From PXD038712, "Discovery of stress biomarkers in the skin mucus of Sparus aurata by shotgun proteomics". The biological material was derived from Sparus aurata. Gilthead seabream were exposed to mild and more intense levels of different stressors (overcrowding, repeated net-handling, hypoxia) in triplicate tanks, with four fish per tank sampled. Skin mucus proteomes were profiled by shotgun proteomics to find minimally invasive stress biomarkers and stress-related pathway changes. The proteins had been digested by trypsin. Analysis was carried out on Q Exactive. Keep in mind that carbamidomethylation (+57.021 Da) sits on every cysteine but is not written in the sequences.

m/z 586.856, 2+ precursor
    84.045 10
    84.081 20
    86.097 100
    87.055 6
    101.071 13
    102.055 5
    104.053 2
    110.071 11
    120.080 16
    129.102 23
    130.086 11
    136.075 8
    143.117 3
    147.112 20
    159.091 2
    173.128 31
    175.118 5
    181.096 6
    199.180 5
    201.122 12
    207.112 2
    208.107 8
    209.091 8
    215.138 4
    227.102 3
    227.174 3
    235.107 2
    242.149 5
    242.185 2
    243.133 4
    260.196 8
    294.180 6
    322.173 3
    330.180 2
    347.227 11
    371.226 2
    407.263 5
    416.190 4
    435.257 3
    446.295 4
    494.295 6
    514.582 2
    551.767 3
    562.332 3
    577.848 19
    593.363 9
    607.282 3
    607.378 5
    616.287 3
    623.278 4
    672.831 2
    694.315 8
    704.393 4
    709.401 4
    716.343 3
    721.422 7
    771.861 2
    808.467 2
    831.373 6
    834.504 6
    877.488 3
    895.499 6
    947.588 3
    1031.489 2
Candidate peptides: {"QPILQFVSIK": "high, 99%"}
PTMs: none | Elemental formula: C56H93N13O14 | Calculated mass: 1171.6965 Da | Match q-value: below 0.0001 | Source protein: ADP-ribose pyrophosphatase, mitochondrial (NUDT9, A0A671U0Q1) | Order not fixed by the main ion series: Q1-P2
Assignments: [(84.045, "immonium Q-NH3"), (84.081, "immonium K-NH3"), (86.097, "immonium L/I"), (101.071, "a1+"), (120.080, "immonium F"), (129.102, "y1-H2O+"), (130.086, "y1-NH3+"), (147.112, "y1+"), (199.180, "internal-IL-CO"), (208.107, "b2-H2O+"), (209.091, "b2-NH3+"), (227.174, "internal-IL"), (242.149, "internal-LQ"), (242.185, "y2-H2O+"), (260.196, "y2+"), (322.173, "b3-NH3+"), (347.227, "y3+"), (435.257, "b4-NH3+"), (446.295, "y4+"), (562.332, "b5-H2O+"), (577.848, "precursor-H2O++"), (593.363, "y5+"), (704.393, "y6-NH3+"), (709.401, "b6-H2O+"), (721.422, "y6+"), (808.467, "b7-H2O+"), (834.504, "y7+"), (895.499, "b8-H2O+"), (947.588, "y8+")]
Probably co-isolated: SLQSLEASLHAMESTR (3+), giving y1+ 175.118, b2+ 201.122, y5+ 623.278, y6+ 694.315, y7+ 831.373, y9+ 1031.489